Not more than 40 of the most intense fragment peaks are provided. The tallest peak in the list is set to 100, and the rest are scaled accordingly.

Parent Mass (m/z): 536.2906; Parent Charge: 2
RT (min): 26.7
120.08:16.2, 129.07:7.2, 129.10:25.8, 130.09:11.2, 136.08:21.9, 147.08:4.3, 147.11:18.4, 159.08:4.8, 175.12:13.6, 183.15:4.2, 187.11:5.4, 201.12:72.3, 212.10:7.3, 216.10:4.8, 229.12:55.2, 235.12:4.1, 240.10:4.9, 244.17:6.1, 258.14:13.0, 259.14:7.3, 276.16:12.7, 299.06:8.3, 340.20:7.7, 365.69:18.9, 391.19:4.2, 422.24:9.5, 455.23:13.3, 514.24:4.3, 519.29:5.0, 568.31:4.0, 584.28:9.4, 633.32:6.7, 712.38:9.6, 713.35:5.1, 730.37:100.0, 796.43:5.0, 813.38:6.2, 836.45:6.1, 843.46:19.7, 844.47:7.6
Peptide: DIIPNKDEK [0.99]
Chemical formula: C46H78N12O17 | Calculated mass: 1070.5608 Da | Precursor mass error: +5.5 ppm | Intensity explained: 71% | Precursor neutral mass: 1070.567 Da
Matched peaks: y1-H2O = 129.10, y1-NH3 = 130.09, y1 = 147.11, a2 = 201.12, int(PN) = 212.10, b2 = 229.12, y2-H2O = 258.14, y2 = 276.16, y6²⁺ = 365.69, y3 = 391.19, y7²⁺ = 422.24, int(PNKD) = 455.23, y4 = 519.29, y5 = 633.32, y6-NH3 = 713.35, y6 = 730.37, b7 = 796.43, y7 = 843.46

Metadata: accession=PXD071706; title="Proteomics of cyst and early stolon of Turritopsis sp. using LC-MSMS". Recorded for this sample: organism: Turritopsis sp; material: cyst; treatment: mechanical injury. Digestion protease: trypsin. The instrument was LTQ Orbitrap, and the fragmentation method was HCD.